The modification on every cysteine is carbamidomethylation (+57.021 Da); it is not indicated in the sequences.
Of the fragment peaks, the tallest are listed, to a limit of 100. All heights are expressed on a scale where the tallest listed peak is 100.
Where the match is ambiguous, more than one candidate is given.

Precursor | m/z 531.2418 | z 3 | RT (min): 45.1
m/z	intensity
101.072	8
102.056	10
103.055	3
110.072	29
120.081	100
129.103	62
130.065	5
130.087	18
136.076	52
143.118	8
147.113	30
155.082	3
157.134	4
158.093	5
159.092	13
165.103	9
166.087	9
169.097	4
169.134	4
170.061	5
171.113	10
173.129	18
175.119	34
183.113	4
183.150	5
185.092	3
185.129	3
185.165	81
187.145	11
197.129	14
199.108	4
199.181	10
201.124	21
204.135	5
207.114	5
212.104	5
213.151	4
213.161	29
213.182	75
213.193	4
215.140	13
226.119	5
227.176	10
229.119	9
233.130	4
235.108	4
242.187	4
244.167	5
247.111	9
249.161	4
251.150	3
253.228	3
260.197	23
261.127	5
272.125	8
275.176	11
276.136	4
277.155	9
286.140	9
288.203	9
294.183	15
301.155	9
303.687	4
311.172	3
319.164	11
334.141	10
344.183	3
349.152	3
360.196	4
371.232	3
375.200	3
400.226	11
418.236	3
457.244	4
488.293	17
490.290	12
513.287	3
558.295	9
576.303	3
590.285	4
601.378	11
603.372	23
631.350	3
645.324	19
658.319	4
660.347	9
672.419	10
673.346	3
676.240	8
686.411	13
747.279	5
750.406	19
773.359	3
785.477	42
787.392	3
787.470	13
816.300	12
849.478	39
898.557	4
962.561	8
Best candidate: M(+15.99)EHFDASLSTYFK [confident, 99%]
Formula: C72H102N16O23S; Precursor mass error: +0.7 ppm; Matched intensity: 31%; Protein's organism: Homo sapiens; Neutral mass: 1590.704 Da
Peak labels: 102.056 immonium E, 110.072 immonium H, 120.081 immonium F, 129.103 y(1)-H2O, 130.087 y(1)-NH3, 136.076 immonium Y, 147.113 y(1), 277.155 y(2)-NH3, 294.183 y(2), 334.141 int(FDA), 457.244 y(3), 558.295 y(4), 645.324 y(5), 658.319 y(11)^2, 676.240 b(5), 747.279 b(6), 816.300 b(7)-H2O

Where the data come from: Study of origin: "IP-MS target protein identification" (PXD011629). Conditions of this sample: material: SDS-PAGE gel band of immunoprecipitate; treatment: immunoprecipitation with monoclonal antibody; extract: antibody pull-down, in-gel digest. The peptides come from proteins digested with trypsin. Acquired with HCD fragmentation.